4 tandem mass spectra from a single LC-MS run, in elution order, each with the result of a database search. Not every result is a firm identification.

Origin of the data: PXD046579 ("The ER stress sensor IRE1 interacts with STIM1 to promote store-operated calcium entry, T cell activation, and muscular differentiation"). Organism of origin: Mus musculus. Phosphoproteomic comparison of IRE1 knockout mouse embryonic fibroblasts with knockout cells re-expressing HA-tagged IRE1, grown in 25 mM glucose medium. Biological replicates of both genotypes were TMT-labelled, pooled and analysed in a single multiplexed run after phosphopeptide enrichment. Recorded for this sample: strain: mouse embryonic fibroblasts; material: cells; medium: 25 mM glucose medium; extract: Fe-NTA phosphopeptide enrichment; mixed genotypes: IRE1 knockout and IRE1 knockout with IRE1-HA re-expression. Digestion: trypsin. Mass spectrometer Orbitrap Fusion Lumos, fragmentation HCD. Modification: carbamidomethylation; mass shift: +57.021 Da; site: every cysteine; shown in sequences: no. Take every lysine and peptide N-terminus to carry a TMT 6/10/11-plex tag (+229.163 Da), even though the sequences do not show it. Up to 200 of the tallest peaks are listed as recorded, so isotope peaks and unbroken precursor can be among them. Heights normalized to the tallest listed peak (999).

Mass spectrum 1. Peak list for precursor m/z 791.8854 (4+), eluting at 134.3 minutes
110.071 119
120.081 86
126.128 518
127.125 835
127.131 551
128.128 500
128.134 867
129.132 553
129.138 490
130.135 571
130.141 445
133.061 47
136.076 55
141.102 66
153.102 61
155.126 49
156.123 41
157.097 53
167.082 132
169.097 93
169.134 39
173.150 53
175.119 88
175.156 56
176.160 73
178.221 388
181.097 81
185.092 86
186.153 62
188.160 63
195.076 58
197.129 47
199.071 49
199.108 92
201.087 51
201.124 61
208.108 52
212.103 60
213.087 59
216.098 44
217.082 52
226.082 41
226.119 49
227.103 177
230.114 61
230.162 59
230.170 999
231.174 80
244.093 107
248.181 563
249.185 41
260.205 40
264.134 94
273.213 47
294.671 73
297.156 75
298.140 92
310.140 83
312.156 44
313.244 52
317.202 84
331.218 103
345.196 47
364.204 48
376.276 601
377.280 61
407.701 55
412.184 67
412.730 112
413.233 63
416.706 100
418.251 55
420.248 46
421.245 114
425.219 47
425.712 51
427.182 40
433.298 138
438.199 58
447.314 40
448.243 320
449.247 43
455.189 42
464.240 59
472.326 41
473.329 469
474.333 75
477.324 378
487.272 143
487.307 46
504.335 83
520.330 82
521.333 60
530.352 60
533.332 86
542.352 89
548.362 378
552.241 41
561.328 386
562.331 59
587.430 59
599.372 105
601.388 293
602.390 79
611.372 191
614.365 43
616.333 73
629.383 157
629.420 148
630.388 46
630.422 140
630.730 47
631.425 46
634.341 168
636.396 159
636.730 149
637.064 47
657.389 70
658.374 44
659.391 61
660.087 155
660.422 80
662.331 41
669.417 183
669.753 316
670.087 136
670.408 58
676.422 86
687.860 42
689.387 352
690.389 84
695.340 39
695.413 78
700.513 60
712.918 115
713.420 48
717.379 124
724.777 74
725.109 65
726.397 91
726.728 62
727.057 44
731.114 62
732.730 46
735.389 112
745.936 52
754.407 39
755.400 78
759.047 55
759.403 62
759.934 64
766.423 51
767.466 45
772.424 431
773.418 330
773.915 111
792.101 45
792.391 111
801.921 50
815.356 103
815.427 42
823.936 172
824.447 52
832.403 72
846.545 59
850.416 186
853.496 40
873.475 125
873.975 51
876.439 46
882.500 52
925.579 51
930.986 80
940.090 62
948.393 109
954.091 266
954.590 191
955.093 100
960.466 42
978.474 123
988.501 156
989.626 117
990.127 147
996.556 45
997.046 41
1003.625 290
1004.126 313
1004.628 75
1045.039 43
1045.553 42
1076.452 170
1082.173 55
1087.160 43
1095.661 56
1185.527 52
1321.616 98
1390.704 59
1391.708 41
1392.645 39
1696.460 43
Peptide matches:
- TS[Phospho]SFTDQLDDVTPNRENASTQATK, probability 55%
- TSS[Phospho]FTDQLDDVTPNRENASTQATK, probability 40%
These differ only in where the modification sits.
Organism: Mus musculus
Explained peaks, assuming the first:
| m/z | ion |
|---|---|
| 120.081 | imm. F |
| 126.128 | reporter |
| 127.125 | reporter |
| 127.131 | reporter |
| 128.128 | reporter |
| 128.134 | reporter |
| 129.132 | reporter |
| 129.138 | reporter |
| 130.135 | reporter |
| 130.141 | reporter |
| 230.162 | y2-18^2+ |
| 230.170 | whole tag |
| 231.174 | whole tag 13C |
| 331.218 | b1 |
| 376.276 | y1 |
| 377.280 | y1 13C |
| 477.324 | y2 |
| 487.272 | b3-98 |
| 530.352 | y3-18 |
| 548.362 | y3 |
| 634.341 | b4-98 |
| 659.391 | y4-17 |
| 676.422 | y4 |
| 735.389 | b5-98 |
| 773.418 | y12^2+ |
| 773.915 | y12^2+ 13C |
| 815.356 | b5-18 |
| 815.427 | y13-17^2+ |
| 823.936 | y13^2+ |
| 850.416 | b6-98 |
| 873.475 | y14^2+ |
| 873.975 | y14^2+ 13C |
| 930.986 | y15^2+ |
| 948.393 | b6 |
| 978.474 | b7-98 |
| 988.501 | y16^2+ |
| 1045.039 | y17^2+ |
| 1076.452 | b7 |
| 1185.527 | b19-18^2+ |
| 1321.616 | b10-98 |

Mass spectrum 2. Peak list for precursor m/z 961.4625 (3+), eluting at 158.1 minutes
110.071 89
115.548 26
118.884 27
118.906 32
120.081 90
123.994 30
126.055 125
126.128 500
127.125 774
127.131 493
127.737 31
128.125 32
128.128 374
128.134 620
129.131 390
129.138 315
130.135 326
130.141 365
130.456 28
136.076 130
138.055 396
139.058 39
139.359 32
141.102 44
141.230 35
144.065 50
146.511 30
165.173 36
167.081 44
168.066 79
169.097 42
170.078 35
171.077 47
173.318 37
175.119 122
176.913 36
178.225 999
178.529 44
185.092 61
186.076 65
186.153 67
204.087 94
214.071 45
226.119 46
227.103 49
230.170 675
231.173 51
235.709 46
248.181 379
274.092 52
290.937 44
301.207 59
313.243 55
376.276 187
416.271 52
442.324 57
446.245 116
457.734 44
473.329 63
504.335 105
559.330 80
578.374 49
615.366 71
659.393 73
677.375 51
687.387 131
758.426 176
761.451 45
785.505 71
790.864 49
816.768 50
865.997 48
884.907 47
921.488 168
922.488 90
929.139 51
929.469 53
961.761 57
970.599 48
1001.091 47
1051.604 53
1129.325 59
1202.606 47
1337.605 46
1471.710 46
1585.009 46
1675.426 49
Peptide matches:
- SELQAYIEQCQDS[Phospho]PTSGKFR, probability 55%
- SELQAYIEQCQDSPTS[Phospho]GKFR, probability 20%
- SELQAYIEQCQDSPT[Phospho]SGKFR, probability 10%
These differ only in where the modification sits.
Organism: Mus musculus
Explained peaks, assuming the first:
| m/z | ion |
|---|---|
| 120.081 | imm. F |
| 126.128 | reporter |
| 127.125 | reporter |
| 127.131 | reporter |
| 128.125 | reporter |
| 128.128 | reporter |
| 128.134 | reporter |
| 129.131 | reporter |
| 129.138 | reporter |
| 130.135 | reporter |
| 130.141 | reporter |
| 136.076 | imm. Y |
| 175.119 | y1 |
| 230.170 | whole tag |
| 231.173 | whole tag 13C |
| 446.245 | b2 |
| 559.330 | b3 |
| 659.393 | a4 |
| 687.387 | b4 |
| 758.426 | b5 |
| 921.488 | b6 |
| 922.488 | b6 13C |

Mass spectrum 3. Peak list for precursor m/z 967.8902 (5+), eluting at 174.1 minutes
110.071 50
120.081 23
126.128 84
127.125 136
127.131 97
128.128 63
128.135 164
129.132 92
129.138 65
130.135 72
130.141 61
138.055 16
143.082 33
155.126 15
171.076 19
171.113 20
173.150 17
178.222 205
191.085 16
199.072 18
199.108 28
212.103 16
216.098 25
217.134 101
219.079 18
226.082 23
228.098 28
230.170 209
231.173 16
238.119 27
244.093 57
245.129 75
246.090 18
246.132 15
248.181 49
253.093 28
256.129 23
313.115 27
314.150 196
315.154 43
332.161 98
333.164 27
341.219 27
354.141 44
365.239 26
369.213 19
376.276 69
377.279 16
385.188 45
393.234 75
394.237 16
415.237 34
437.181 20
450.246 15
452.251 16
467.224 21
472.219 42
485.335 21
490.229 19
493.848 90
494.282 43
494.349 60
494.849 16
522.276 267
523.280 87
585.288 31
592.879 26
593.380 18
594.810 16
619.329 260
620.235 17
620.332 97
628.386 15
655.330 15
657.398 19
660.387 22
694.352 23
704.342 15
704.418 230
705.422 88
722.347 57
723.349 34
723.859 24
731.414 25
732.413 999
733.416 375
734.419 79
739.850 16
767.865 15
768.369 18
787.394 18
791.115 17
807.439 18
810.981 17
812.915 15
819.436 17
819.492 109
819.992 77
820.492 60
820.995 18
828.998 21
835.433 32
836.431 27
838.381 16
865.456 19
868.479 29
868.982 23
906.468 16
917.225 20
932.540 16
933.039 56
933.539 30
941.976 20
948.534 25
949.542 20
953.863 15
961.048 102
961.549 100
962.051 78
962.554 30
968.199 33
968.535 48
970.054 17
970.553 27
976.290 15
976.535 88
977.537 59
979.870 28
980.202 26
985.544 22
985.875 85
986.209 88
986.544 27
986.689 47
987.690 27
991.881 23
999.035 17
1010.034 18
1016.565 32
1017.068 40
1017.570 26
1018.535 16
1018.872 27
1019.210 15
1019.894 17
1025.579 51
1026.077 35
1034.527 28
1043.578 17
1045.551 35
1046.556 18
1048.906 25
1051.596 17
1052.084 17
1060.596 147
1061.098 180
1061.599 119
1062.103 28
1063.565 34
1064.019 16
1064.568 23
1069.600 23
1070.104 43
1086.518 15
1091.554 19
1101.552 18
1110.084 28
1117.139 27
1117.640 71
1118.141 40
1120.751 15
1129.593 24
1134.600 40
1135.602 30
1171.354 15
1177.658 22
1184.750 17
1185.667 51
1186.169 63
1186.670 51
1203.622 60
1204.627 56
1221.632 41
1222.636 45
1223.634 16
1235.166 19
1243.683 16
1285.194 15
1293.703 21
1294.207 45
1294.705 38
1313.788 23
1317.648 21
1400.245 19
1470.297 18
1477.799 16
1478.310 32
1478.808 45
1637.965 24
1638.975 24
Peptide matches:
- YEPIPFSASMNESTPTGITDHIAQGPEPNLEES[Phospho]PKRK, probability 99%
Matched intensity: 75%
Organism: Mus musculus
Explained peaks:
| m/z | ion |
|---|---|
| 110.071 | imm. H |
| 120.081 | imm. F |
| 126.128 | reporter |
| 127.125 | reporter |
| 127.131 | reporter |
| 128.128 | reporter |
| 128.135 | reporter |
| 129.132 | reporter |
| 129.138 | reporter |
| 130.135 | reporter |
| 130.141 | reporter |
| 171.113 | GI internal |
| 191.085 | SM-28 internal |
| 199.108 | TP internal |
| 212.103 | PN internal |
| 216.098 | NE-28 internal |
| 217.134 | PF-28 internal |
| 219.079 | SM internal |
| 226.082 | NE-18 internal |
| 230.170 | whole tag |
| 231.173 | whole tag 13C |
| 238.119 | PTG-18 internal |
| 244.093 | NE internal |
| 245.129 | PF internal |
| 246.090 | MN internal |
| 246.132 | PF internal 13C |
| 253.093 | DH internal |
| 256.129 | PTG internal |
| 314.150 | PFS-18 internal |
| 315.154 | PFS-18 internal 13C |
| 332.161 | PFS internal |
| 333.164 | PFS internal 13C |
| 354.141 | TDH internal |
| 365.239 | a1 |
| 369.213 | PTGI internal |
| 376.276 | y1 |
| 377.279 | y1 13C |
| 393.234 | b1 |
| 394.237 | b1 13C |
| 450.246 | HIAQ internal |
| 467.224 | ITDH internal |
| 485.335 | y4-17^2+ |
| 490.229 | PFSAS internal |
| 493.848 | y4^2+ |
| 494.282 | a2 |
| 494.349 | y4^2+ 13C |
| 494.849 | y4^2+ 13C2 |
| 522.276 | b2 |
| 523.280 | b2 13C |
| 585.288 | PTGITD internal |
| 592.879 | y6-98^2+ |
| 593.380 | y6-98^2+ 13C |
| 619.329 | b3 |
| 620.332 | b3 13C |
| 657.398 | y7-98^2+ |
| 704.418 | a4 |
| 705.422 | a4 13C |
| 732.413 | b4 |
| 733.416 | b4 13C |
| 734.419 | b4 13C2 |
| 819.492 | y10-98^2+ |
| 819.992 | y10-98^2+ 13C |
| 820.492 | y10-98^2+ 13C2 |
| 820.995 | y10-98^2+ 13C3 |
| 868.479 | y10^2+ |
| 868.982 | y10^2+ 13C |
| 932.540 | y12-98^2+ |
| 948.534 | a6 |
| 949.542 | a6 13C |
| 961.048 | y13-98^2+ |
| 961.549 | y13-98^2+ 13C |
| 962.051 | y13-98^2+ 13C2 |
| 962.554 | y13-98^2+ 13C3 |
| 976.535 | b6 |
| 977.537 | b6 13C |
| 986.689 | y4 |
| 987.690 | y4 13C |
| 1010.034 | y13^2+ |
| 1045.551 | b7-18 |
| 1046.556 | b7-18 13C |
| 1060.596 | y15-98^2+ |
| 1061.098 | y15-98^2+ 13C |
| 1061.599 | y15-98^2+ 13C2 |
| 1062.103 | y15-98^2+ 13C3 |
| 1063.565 | b7 |
| 1064.568 | b7 13C |
| 1117.139 | y16-98^2+ |
| 1117.640 | y16-98^2+ 13C |
| 1118.141 | y16-98^2+ 13C2 |
| 1134.600 | b8 |
| 1135.602 | b8 13C |
| 1184.750 | y6-98 |
| 1185.667 | y17-98^2+ |
| 1186.169 | y17-98^2+ 13C |
| 1186.670 | y17-98^2+ 13C2 |
| 1203.622 | b9-18 |
| 1204.627 | b9-18 13C |
| 1221.632 | b9 |
| 1222.636 | b9 13C |
| 1223.634 | b9 13C2 |
| 1293.703 | y19-98^2+ |
| 1294.207 | y19-98^2+ 13C |
| 1294.705 | y19-98^2+ 13C2 |
| 1313.788 | y7-98 |
| 1477.799 | y23-98^2+ |
| 1478.310 | y23-98^2+ 13C |
| 1478.808 | y23-98^2+ 13C2 |
| 1637.965 | y10-98 |
| 1638.975 | y10-98 13C |

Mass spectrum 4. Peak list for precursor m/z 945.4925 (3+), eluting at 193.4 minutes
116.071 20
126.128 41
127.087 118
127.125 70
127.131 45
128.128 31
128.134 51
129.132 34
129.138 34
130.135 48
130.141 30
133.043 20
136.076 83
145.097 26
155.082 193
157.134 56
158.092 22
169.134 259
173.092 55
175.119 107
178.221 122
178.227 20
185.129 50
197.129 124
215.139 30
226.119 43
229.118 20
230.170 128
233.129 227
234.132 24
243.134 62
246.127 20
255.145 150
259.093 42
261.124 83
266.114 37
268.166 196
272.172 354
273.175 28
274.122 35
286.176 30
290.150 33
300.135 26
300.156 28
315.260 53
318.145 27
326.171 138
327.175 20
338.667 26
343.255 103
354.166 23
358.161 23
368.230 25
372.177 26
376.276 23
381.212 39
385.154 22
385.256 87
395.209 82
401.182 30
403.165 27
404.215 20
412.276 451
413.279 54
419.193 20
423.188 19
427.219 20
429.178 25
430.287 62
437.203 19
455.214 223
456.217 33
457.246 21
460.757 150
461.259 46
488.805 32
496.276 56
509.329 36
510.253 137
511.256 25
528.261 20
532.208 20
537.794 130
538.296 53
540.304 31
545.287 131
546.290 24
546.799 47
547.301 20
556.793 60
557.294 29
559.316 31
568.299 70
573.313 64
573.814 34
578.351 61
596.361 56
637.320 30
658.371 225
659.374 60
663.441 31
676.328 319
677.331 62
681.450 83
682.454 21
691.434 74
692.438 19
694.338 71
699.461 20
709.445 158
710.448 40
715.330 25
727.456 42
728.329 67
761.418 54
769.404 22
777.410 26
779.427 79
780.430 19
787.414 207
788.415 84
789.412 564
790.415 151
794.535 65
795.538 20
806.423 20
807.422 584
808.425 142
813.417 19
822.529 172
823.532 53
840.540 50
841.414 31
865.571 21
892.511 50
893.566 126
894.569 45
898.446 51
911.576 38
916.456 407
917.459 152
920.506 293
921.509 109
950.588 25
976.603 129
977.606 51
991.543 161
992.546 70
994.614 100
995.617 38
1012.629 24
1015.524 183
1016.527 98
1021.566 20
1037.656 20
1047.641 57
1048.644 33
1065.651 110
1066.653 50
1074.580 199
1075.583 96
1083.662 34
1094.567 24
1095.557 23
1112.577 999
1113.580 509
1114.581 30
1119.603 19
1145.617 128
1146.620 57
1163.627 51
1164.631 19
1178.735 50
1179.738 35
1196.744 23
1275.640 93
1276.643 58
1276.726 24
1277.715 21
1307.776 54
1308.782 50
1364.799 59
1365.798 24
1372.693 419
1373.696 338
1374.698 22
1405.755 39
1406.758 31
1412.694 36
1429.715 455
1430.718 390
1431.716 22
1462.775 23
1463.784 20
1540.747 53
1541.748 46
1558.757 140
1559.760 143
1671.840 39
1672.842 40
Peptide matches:
- LS[Phospho]PSLLATALEGPYPVEEICLPR, probability 99%
Matched intensity: 85%
Organism: Mus musculus
Explained peaks:
| m/z | ion |
|---|---|
| 126.128 | reporter |
| 127.087 | GP-28 internal |
| 127.125 | reporter |
| 127.131 | reporter |
| 128.128 | reporter |
| 128.134 | reporter |
| 129.132 | reporter |
| 129.138 | reporter |
| 130.135 | reporter |
| 130.141 | reporter |
| 133.043 | imm. C(cam) |
| 136.076 | imm. Y |
| 145.097 | AT-28 internal |
| 155.082 | GP internal |
| 157.134 | LA-28 internal |
| 158.092 | y1-17 |
| 169.134 | PV-28 internal |
| 173.092 | AT internal |
| 175.119 | y1 |
| 185.129 | LA internal |
| 197.129 | PV internal |
| 215.139 | LE-28 internal |
| 229.118 | VE internal |
| 230.170 | whole tag |
| 233.129 | PY-28 internal |
| 234.132 | PY-28 internal 13C |
| 243.134 | LE internal |
| 246.127 | IC-28 internal |
| 255.145 | y2-17 |
| 259.093 | EE internal |
| 261.124 | PY internal |
| 268.166 | LAT-18 internal |
| 272.172 | y2 |
| 273.175 | y2 13C |
| 274.122 | IC internal |
| 286.176 | LAT internal |
| 300.156 | LEG internal |
| 315.260 | a1 |
| 318.145 | GPY internal |
| 326.171 | PVE internal |
| 327.175 | PVE internal 13C |
| 343.255 | b1 |
| 354.166 | EEI-18 internal |
| 358.161 | VEE internal |
| 368.230 | y3-17 |
| 372.177 | EEI internal |
| 385.154 | EIC-18 internal |
| 385.256 | y3 |
| 403.165 | EIC internal |
| 412.276 | b2-98 |
| 413.279 | b2-98 13C |
| 455.214 | PVEE internal |
| 456.217 | PVEE internal 13C |
| 457.246 | PYPV internal |
| 509.329 | b3-98 |
| 510.253 | b2 |
| 511.256 | b2 13C |
| 528.261 | y4-17 |
| 532.208 | EEIC internal |
| 545.287 | y4 |
| 546.290 | y4 13C |
| 556.793 | y9^2+ |
| 557.294 | y9^2+ 13C |
| 568.299 | PVEEI internal |
| 596.361 | b4-98 |
| 658.371 | y5 |
| 659.374 | y5 13C |
| 676.328 | b4-18 |
| 677.331 | b4-18 13C |
| 694.338 | b4 |
| 709.445 | b5-98 |
| 710.448 | b5-98 13C |
| 715.330 | PYPVEE internal |
| 728.329 | PVEEIC internal |
| 769.404 | y6-18 |
| 779.427 | a5 |
| 780.430 | a5 13C |
| 787.414 | y6 |
| 788.415 | y6 13C |
| 789.412 | b5-18 |
| 790.415 | b5-18 13C |
| 807.422 | b5 |
| 808.425 | b5 13C |
| 822.529 | b6-98 |
| 823.532 | b6-98 13C |
| 892.511 | a6 |
| 893.566 | b7-98 |
| 894.569 | b7-98 13C |
| 898.446 | y7-18 |
| 916.456 | y7 |
| 917.459 | y7 13C |
| 920.506 | b6 |
| 921.509 | b6 13C |
| 991.543 | b7 |
| 992.546 | b7 13C |
| 994.614 | b8-98 |
| 995.617 | b8-98 13C |
| 1015.524 | y8 |
| 1016.527 | y8 13C |
| 1065.651 | b9-98 |
| 1066.653 | b9-98 13C |
| 1074.580 | b8-18 |
| 1075.583 | b8-18 13C |
| 1094.567 | y9-18 |
| 1095.557 | y9-17 |
| 1112.577 | y9 |
| 1113.580 | y9 13C |
| 1114.581 | y9 13C2 |
| 1145.617 | b9-18 |
| 1146.620 | b9-18 13C |
| 1163.627 | b9 |
| 1164.631 | b9 13C |
| 1178.735 | b10-98 |
| 1179.738 | b10-98 13C |
| 1275.640 | y10 |
| 1276.643 | y10 13C |
| 1307.776 | b11-98 |
| 1308.782 | b11-98 13C |
| 1364.799 | b12-98 |
| 1365.798 | b12-98 13C |
| 1372.693 | y11 |
| 1373.696 | y11 13C |
| 1374.698 | y11 13C2 |
| 1405.755 | b11 |
| 1406.758 | b11 13C |
| 1412.694 | y12-17 |
| 1429.715 | y12 |
| 1430.718 | y12 13C |
| 1431.716 | y12 13C2 |
| 1462.775 | b12 |
| 1463.784 | b12 13C |
| 1540.747 | y13-18 |
| 1541.748 | y13-18 13C |
| 1558.757 | y13 |
| 1559.760 | y13 13C |
| 1671.840 | y14 |
| 1672.842 | y14 13C |